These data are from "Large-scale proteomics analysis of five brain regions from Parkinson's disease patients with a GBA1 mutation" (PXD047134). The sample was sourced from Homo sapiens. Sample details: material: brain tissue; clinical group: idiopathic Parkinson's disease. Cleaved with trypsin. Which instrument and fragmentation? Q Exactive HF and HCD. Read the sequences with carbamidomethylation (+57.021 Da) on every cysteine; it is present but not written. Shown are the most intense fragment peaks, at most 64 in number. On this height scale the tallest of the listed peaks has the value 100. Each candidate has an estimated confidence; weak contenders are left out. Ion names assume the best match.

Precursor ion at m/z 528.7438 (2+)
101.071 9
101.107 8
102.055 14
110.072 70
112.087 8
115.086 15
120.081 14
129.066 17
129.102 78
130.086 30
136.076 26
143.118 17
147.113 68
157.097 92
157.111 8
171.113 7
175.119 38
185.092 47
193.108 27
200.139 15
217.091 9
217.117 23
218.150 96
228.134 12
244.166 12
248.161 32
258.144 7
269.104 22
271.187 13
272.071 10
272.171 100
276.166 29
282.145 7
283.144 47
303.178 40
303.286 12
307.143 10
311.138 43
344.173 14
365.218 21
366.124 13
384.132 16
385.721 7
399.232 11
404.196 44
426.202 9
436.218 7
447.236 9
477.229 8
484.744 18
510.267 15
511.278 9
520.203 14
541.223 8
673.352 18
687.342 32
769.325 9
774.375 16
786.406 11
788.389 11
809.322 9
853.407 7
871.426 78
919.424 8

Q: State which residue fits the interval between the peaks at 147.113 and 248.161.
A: For a gap of 101.048, the match is threonine (T), with residue mass 101.048.

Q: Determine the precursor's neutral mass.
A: Subtract 1.00728 from the m/z and multiply the result by 2: 1055.473 Da.

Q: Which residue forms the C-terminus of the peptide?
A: Lysine, K.

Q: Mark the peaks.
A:
ion	m/z
y1 +K	147.11
y2 +T	248.16
y4 +ND	477.23
y6 +PV	673.35
y7 +D	788.39
y8 +M	919.42
b2 +HM	269.10
b3 +D	384.13
b7	809.32
y1-H2O	129.10
y1-NH3	130.09
b3-H2O	366.12
K immonium	101.11
H immonium	110.07

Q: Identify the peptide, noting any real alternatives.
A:
  HMDPVNDTK - confident, 99%

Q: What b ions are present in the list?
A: b2, b3 and b7.

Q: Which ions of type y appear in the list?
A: y1, y2, y4, y6, y7 and y8.